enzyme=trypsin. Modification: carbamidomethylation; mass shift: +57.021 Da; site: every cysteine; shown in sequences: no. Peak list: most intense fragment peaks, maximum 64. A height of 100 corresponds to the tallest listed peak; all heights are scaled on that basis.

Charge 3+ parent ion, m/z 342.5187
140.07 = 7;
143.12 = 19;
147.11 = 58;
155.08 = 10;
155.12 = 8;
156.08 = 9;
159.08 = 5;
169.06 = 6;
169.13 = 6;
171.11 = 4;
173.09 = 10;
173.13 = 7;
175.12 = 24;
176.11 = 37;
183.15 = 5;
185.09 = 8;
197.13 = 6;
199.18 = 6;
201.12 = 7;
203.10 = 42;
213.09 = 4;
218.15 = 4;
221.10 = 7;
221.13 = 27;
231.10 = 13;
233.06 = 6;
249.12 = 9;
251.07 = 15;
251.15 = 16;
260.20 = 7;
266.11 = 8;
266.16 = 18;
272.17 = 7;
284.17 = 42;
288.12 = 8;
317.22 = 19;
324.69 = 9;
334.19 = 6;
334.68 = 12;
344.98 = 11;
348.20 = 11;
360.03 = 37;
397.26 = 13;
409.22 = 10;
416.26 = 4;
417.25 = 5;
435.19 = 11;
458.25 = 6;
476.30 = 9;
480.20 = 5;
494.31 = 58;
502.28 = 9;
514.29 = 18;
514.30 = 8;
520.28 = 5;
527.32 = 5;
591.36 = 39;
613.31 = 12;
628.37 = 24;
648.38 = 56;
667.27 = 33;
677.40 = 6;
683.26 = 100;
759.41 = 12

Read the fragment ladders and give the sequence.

The precursor ion at m/z 342.5187 carries charge 3+, so its neutral mass is 1024.534 Da.

Reading from the C-terminal end, the y series starts at water plus a proton (19.018):
y1 147.11: +128.09 = K
y2 284.17: +137.06 = H
y3 397.26: +113.09 = L/I
y4 494.31: +97.05 = P
y5 591.36: +97.05 = P
y6 648.38: +57.02 = G
Delta mass, final y ion to intact peptide (MH+): 377.16 = an unresolved gap

Series: b; read from: N-terminus; start: a proton (1.007):
b2 249.12: +248.11 = maybe F + T; order not shown
b? 435.19: +186.07 = maybe W, or A + D, or E + G; order not shown

Given the precursor mass, the b ion at 249.12 and the y ion at 648.38 break bonds that are 129.05 apart: E

Reading, N- to C-terminus: [248.11]EGPPLHK (unresolved stretches are given as masses). Leu and Ile weigh the same, so both are written L.

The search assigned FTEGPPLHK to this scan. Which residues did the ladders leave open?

248.11: FT, 248.116 by calculation
Total: 1024.534 Da calculated, 1024.534 Da from the precursor.

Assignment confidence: 99%
Explained peaks:
m/z 147.11: y1
m/z 284.17: y2
m/z 397.26: y3
m/z 494.31: y4
m/z 591.36: y5
m/z 648.38: y6
m/z 324.69: y6^2+
m/z 249.12: b2
m/z 435.19: b4
m/z 266.16: y2-H2O
m/z 476.30: y4-H2O
m/z 759.41: y7-H2O
m/z 221.13: a2
m/z 288.12: internal TEG
m/z 348.20: internal PLH